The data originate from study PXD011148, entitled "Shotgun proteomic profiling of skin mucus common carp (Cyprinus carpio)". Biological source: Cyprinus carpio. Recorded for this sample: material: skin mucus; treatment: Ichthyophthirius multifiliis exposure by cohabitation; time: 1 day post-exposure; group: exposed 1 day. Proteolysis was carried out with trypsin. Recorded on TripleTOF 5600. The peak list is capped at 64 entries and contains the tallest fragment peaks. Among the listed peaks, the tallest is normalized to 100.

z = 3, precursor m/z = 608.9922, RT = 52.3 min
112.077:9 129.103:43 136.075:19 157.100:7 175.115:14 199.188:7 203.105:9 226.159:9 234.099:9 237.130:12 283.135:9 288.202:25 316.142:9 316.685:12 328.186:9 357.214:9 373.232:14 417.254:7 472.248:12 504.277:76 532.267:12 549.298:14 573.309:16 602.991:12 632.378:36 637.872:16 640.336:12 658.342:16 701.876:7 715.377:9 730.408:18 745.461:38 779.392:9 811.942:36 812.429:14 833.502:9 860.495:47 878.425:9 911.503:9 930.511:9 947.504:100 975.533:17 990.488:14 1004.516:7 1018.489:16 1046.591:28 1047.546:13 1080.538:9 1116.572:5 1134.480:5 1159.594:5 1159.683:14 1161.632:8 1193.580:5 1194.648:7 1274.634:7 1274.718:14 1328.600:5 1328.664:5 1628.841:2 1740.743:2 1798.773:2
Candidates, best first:
- TTYGKDLVSDLKSELR (confident, 99%)
Modified residues: none
Mass error: -4.4 ppm
Explained intensity: 57%
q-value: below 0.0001
Stretches of unproven order: G4-K5, S13-E14
Labelled peaks: 136.075 [imm. Y] | 175.115 [y1] | 203.105 [b2] | 288.202 [y2] | 316.685 [y5^2] | 328.186 [internal DLV] | 357.214 [internal KDL] | 373.232 [y6^2] | 504.277 [y4] | 602.991 [precursor-H2O^3] | 632.378 [y5] | 730.408 [y13^2] | 745.461 [y6] | 779.392 [b7] | 811.942 [y14^2] | 860.495 [y7] | 947.504 [y8] | 1046.591 [y9] | 1080.538 [b10] | 1159.683 [y10] | 1274.718 [y11]